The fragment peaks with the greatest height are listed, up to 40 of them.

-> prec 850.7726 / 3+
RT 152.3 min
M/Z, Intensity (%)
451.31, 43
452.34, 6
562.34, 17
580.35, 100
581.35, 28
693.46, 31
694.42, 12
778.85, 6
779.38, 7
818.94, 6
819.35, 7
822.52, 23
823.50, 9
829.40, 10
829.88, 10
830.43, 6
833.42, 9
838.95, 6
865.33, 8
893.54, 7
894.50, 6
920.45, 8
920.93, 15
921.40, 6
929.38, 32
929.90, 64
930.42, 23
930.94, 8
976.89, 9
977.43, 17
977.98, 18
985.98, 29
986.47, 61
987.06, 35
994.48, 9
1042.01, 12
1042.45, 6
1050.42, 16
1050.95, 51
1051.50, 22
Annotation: y1+ = 451.31, y2+ = 580.35, y3+ = 693.46, y4+ = 822.52, y5+ = 893.54, y6+ = 994.48, b14++ = 778.85, b15++ = 829.88, b17++ = 929.90, b18++ = 986.47, b19++ = 1050.95, y2-H2O+ = 562.34, b17-H2O++ = 920.45, y1+ M+1 = 452.34, y2+ M+1 = 581.35, y3+ M+1 = 694.42, y4+ M+1 = 823.50
Sequence: DSLDPSFTHAMQLLTAEIEK[+304.2071] (confidence 0.90)
Chemical formula: C106[13C]7H181N25[15N]2O37S | Monoisotopic mass: 2549.3008 Da | Error: -1.9 ppm | Backbone bonds with an ion: 6 of 19 | Protein: KH domain-containing, RNA-binding, signal transduction-associated protein 1 (KHDRBS1, Q07666) | Taxon: Homo sapiens | Order taken from the database: D1-L14

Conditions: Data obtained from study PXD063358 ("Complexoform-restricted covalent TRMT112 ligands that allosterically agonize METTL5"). Sample: Homo sapiens. Sample details: strain: Ramos; material: cells; extract: streptavidin enrichment of probe-labelled proteins (protein-directed ABPP); method: TMT multiplex, MS3, Orbitrap; multiplexed conditions: DMSO or competitors FWG-1A, FWG-1B, FWG-2A, FWG-2B (50 µM, 3 h) followed by alkyne probes FWG-3A, FWG-3B, FWG-4A, FWG-4B (10 µM, 1 h); fraction: 07. Cleaved with trypsin. Fragmentation method: CID. Fragment m/z values are accurate only to about 0.5.